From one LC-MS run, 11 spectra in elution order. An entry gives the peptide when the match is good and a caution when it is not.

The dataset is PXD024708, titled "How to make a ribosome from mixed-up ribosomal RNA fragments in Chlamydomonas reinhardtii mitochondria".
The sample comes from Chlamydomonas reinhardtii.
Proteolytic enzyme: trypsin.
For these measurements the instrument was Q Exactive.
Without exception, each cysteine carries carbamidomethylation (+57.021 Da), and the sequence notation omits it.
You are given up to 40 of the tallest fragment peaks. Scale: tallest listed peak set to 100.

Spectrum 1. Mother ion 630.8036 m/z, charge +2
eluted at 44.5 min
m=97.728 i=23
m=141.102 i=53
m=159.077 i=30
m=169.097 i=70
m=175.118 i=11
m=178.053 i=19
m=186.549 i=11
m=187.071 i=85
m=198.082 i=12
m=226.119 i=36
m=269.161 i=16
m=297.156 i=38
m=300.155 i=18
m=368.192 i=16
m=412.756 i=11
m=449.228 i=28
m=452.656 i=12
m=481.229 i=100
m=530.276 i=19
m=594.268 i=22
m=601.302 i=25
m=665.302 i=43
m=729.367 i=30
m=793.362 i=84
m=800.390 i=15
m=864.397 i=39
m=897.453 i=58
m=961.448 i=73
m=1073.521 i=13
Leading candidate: DALPAGAASGM[Oxidation]QR (99%)
Backbone bonds with an ion: 7 of 12
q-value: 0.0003
Precursor neutral mass: 1259.593 Da
Residues whose order the peaks leave open: D1-A2, G6-A7, S9-Q12
Matched peaks: 481.23: y10++ | 187.07: b2 | 793.36: y8 | 961.45: y10 | 169.10: PA internal | 897.45: y10-CH4SO | 141.10: PA-CO internal | 665.30: y6 | 864.40: y9 | 297.16: PAGA internal | 226.12: PAG internal | 159.08: a2 | 729.37: y8-CH4SO | 449.23: y10-CH4SO++ | 601.30: y6-CH4SO | 594.27: y5 | 300.16: b3 | 368.19: PAGAA internal | 175.12: y1

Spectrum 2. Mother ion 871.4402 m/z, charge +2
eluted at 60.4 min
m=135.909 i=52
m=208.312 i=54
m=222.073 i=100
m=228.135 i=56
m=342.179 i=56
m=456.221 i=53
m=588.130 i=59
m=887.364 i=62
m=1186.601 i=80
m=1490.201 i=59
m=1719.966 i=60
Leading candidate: VQNVDPESDDGLAVKR (60%)
Precursor neutral mass: 1740.866 Da
Matched peaks: 1186.60: y11 | 228.14: b2 | 342.18: b3

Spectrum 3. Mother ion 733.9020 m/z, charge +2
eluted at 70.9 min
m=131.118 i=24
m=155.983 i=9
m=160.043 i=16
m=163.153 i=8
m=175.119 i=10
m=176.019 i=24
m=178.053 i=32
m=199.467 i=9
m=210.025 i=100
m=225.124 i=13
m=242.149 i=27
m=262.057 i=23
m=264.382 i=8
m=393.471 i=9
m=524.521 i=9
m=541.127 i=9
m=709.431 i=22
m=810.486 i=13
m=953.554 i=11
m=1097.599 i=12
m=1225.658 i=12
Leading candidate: LQQSAETPNPILR (90%)
Backbone bonds with an ion: 5 of 12
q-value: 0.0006
Precursor neutral mass: 1465.789 Da
Residues whose order the peaks leave open: L1-Q2, S4-E6, P8-L12
Matched peaks: 242.15: b2 | 709.43: y6 | 225.12: b2-NH3 | 810.49: y7 | 1225.66: y11 | 1097.60: y10 | 175.12: y1

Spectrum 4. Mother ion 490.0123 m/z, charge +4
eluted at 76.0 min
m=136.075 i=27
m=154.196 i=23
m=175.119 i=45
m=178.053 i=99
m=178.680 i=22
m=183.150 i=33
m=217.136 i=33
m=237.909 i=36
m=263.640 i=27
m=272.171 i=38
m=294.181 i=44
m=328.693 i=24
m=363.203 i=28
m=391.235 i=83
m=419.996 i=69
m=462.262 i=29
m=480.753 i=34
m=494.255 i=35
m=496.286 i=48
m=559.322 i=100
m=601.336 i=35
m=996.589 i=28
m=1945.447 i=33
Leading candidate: KNYERPAQISGGPPAPFK (90%)
Backbone bonds with an ion: 5 of 17
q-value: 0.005
Precursor neutral mass: 1956.020 Da
Residues whose order the peaks leave open: K1-Q8, I9-G12, P14-A15, F17-K18
Matched peaks: 559.32: y5 | 391.24: y3 | 294.18: y2 | 494.26: b8++ | 363.20: PPAP internal | 136.08: imm. Y | 328.69: y6++

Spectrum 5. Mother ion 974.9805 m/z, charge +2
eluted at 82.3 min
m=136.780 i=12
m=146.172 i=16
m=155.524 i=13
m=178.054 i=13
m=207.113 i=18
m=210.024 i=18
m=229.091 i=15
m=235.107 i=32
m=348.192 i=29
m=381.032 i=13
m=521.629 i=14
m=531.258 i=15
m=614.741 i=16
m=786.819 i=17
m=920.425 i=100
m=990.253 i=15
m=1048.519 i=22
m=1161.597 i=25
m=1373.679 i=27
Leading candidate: SFLNNPDLKPQMNSSTR (90%)
Backbone bonds with an ion: 6 of 16
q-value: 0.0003
Precursor neutral mass: 1947.946 Da
Residues whose order the peaks leave open: S1-F2, P6-D7, P10-R17
Matched peaks: 920.43: y8 | 235.11: b2 | 348.19: b3 | 1373.68: y12 | 1161.60: y10 | 1048.52: y9 | 207.11: a2 | 229.09: NN internal

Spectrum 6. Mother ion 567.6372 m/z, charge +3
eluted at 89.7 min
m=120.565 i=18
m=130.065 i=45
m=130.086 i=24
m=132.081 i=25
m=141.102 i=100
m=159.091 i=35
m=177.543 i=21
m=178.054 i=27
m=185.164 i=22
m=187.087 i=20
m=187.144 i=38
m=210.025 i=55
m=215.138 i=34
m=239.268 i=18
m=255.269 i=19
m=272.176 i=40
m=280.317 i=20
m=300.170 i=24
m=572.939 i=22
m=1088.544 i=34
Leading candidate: LWTLVGEEAREQAAK (60%)
Precursor neutral mass: 1699.890 Da
Matched peaks: 272.18: a2 | 159.09: imm. W | 1088.54: y10 | 300.17: b2 | 130.09: y1-NH3

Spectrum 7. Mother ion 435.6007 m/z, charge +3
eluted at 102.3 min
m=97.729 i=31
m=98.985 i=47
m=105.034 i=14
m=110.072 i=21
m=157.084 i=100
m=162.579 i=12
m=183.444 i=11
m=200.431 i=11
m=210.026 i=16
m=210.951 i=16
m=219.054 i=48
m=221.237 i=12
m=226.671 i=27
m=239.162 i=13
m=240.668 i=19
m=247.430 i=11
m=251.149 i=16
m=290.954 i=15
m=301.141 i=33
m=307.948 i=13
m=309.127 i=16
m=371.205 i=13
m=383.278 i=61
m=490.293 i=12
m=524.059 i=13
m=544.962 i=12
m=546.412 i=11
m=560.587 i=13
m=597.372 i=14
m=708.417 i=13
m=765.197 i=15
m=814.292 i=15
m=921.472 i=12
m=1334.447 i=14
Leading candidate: LRIPPMLLHSK (90%)
Backbone bonds with an ion: 4 of 10
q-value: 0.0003
Precursor neutral mass: 1303.780 Da
Residues whose order the peaks leave open: L1-I3, P5-M6, H9-K11
Matched peaks: 383.28: b3 | 110.07: imm. H | 240.67: b4++ | 597.37: y5 | 371.21: y3 | 708.42: b6

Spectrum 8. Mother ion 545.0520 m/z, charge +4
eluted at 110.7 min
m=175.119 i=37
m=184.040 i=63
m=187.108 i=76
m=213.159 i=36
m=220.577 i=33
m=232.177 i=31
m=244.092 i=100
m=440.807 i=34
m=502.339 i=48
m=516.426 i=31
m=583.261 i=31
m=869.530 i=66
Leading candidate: AGDVLMSGHGAAIKPGNVLTLR (60%)
Precursor neutral mass: 2176.179 Da
Matched peaks: 244.09: b3 | 869.53: y8 | 502.34: y4 | 175.12: y1 | 213.16: VL internal

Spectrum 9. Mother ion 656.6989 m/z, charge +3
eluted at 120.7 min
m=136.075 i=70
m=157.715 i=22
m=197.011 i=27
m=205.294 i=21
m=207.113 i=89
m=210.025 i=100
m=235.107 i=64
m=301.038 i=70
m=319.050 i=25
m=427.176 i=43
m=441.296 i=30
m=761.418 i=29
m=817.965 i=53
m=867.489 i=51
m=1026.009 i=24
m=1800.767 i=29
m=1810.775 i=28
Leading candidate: AYVIFRPPAGQEHLLTR (60%)
Precursor neutral mass: 1967.075 Da
Matched peaks: 207.11: a2 | 136.08: imm. Y | 235.11: b2 | 817.97: y14++ | 867.49: y15++ | 761.42: y13++

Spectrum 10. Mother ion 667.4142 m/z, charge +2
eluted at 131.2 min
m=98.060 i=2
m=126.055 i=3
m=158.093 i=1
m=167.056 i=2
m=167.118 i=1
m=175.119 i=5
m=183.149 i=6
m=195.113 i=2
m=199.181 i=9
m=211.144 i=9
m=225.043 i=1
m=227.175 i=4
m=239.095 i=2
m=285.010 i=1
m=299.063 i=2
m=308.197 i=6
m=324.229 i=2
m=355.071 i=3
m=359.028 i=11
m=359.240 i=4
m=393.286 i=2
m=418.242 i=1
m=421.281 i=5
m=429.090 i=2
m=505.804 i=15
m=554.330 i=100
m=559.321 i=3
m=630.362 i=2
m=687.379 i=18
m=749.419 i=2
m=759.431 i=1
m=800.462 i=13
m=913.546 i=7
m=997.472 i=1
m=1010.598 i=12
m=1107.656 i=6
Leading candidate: LLPPLIGAAEALR (99%)
Backbone bonds with an ion: 9 of 12
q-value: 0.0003
Precursor neutral mass: 1332.814 Da
Residues whose order the peaks leave open: A9-E10, A11-L12
Matched peaks: 554.33: y11++ | 687.38: y7 | 505.80: y10++ | 800.46: y8 | 1010.60: y10 | 211.14: LP internal | 199.18: a2 | 913.55: y9 | 308.20: LPP internal | 183.15: LP-CO internal | 1107.66: y11 | 175.12: y1 | 421.28: b4 | 227.18: b2 | 359.24: y3 | 559.32: y5 | 630.36: y6 | 324.23: b3 | 393.29: a4 | 195.11: PP internal | 167.12: PP-CO internal | 158.09: y1-NH3

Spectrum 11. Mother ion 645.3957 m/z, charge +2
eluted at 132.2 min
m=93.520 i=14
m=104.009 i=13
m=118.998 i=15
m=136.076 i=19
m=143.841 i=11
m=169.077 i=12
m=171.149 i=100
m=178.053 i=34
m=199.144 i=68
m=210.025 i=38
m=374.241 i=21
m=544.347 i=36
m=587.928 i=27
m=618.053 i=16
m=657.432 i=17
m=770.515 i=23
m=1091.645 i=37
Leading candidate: VVSAYLLAVLGGK (90%)
Backbone bonds with an ion: 5 of 12
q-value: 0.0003
Precursor neutral mass: 1288.777 Da
Residues whose order the peaks leave open: S3-Y5, A8-V9, L10-K13
Matched peaks: 171.15: a2 | 199.14: b2 | 1091.65: y11 | 544.35: y6 | 770.52: y8 | 374.24: y4 | 136.08: imm. Y | 657.43: y7